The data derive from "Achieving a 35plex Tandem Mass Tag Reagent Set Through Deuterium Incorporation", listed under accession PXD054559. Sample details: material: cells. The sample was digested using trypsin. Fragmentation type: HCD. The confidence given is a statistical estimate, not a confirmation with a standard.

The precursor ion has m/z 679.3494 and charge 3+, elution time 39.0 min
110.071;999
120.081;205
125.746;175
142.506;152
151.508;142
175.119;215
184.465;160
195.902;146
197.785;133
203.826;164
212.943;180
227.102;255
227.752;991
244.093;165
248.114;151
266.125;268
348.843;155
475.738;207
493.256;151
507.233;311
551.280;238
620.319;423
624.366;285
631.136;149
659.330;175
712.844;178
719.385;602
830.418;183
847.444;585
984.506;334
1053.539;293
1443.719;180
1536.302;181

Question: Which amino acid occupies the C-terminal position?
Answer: R = arginine.

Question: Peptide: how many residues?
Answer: Peptide length = 15 residues.

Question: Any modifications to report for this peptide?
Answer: Yes, this peptide carries a TMTpro tag on the N-terminus.

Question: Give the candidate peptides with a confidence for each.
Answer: (+304.21)-TFAQDGQHQVLSMNR - secure, 99%

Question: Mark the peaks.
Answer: 110.071 immonium H; 120.081 immonium F; 175.119 y_1; 244.093 internal QD; 266.125 internal QH; 507.233 y_4; 620.319 y_5; 624.366 b_3; 659.330 b_9 2+; 719.385 y_6; 830.418 y_7-NH3; 847.444 y_7; 984.506 y_8

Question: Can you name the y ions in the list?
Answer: y1, y4, y5, y6, y7 and y8.

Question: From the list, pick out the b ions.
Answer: b3 and b9.